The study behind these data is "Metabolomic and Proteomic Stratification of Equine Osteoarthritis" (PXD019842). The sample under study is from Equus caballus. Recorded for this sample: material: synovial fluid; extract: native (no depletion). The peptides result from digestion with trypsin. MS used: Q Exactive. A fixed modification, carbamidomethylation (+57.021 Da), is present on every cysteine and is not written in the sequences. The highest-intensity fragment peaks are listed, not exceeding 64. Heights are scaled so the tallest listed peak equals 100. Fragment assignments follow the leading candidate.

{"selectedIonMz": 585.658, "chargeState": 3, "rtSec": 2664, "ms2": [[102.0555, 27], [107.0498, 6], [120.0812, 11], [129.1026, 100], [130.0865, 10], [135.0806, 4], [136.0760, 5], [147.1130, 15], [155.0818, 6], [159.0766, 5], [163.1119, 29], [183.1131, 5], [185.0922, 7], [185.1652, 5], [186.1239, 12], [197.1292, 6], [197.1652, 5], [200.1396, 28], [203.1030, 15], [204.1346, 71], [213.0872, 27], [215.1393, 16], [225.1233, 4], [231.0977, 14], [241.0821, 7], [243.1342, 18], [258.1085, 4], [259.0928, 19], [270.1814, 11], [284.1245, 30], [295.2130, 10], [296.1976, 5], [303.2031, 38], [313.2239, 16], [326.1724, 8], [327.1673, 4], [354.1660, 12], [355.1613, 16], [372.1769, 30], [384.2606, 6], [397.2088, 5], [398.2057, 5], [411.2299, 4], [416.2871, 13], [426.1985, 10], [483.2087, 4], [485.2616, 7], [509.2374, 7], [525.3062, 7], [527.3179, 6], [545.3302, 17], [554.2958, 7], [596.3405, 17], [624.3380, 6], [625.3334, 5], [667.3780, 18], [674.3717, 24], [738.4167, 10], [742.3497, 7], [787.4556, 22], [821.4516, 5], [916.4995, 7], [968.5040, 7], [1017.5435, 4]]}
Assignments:
147.11 → y1
204.13 → y2
303.20 → y3
416.29 → y4
545.33 → y5
674.37 → y6
787.46 → y7
916.50 → y8
1017.54 → y9
200.14 → b2
313.22 → b3
525.31 → b5
596.34 → b6
667.38 → b7
738.42 → b8
968.50 → b10
129.10 → y1-H2O
130.09 → y1-NH3
186.12 → y2-H2O
527.32 → y5-H2O
183.11 → b2-NH3
295.21 → b3-H2O
296.20 → b3-NH3
197.13 → b4-NH3^2+
821.45 → b9-H2O
411.23 → b9-H2O^2+
185.09 → int PD-CO
203.10 → int TE-CO
213.09 → int PD
215.14 → int EL-CO
225.12 → int EL-H2O
231.10 → int TE
241.08 → int EE-H2O
243.13 → int EL
258.11 → int DAA
259.09 → int EE
270.18 → int LVG
284.12 → int PDA
326.17 → int LPD
354.17 → int ELE-H2O
355.16 → int PDAA
372.18 → int ELE
397.21 → int LPDA
426.20 → int PDAAA
485.26 → int LEEL
102.06 → Imm-E
Suggested sequence: AKLPDAAATELEELVGK
Probability: 99%
Alternatives: none close
Elemental formula: C77H131N19O27 | Calculated mass: 1753.9462 Da | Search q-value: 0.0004 | Protein match: Vitamin D-binding protein (GC, F6T0P6) | Location: 442-458 | Taxon: Equus caballus